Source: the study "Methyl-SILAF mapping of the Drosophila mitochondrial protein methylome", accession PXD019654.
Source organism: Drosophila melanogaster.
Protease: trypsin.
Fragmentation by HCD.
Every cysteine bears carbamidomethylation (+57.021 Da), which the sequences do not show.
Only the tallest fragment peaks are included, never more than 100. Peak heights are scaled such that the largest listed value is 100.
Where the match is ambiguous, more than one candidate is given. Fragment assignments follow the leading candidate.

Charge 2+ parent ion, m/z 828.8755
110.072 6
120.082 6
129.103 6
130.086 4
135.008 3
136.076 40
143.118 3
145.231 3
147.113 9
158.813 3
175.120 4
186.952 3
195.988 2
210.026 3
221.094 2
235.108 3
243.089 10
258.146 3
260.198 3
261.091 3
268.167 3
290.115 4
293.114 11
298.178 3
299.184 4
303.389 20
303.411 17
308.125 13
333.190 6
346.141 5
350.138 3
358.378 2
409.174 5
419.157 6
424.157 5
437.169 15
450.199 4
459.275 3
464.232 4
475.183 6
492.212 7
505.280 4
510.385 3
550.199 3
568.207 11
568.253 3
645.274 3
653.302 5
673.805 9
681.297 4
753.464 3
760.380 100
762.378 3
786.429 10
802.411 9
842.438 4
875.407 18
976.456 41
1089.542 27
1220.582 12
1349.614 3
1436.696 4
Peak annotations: 175.120 y1 +R | 333.190 y3 +GT | 464.232 y4 +M | 760.380 y7 +PAQ | 875.407 y8 +D | 976.456 y9 +T | 1089.542 y10 +L | 1220.582 y11 +M | 1349.614 y12 +E | 308.125 b3 +SGY | 437.169 b4 +E | 568.207 b5 +M | 681.297 b6 +L | 290.115 b3-H2O | 419.157 b4-H2O | 550.199 b5-H2O | 409.174 a4 | 653.302 a6 | 221.094 int(GY) | 261.091 int(EM) | 293.114 int(YE) | 350.138 int(GYE) | 424.157 int(YEM) | 136.076 immonium Y
Candidates:
- SGYEMLTDPAQMGTR [near certain]
Modified residues: none; Elemental formula: C68H109N19O25S2; Mass error: +4.9 ppm; Share of listed intensity explained: 64%; Backbone bonds with an ion: 9 of 14; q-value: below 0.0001; Protein: Protein arginine methyltransferase NDUFAF7 homolog, mitochondrial (CG17726, Q9VGR2); Residues: 399-413; Taxon: Drosophila melanogaster; Residues the ladder does not order: S1-Y3, P9-Q11, G13-T14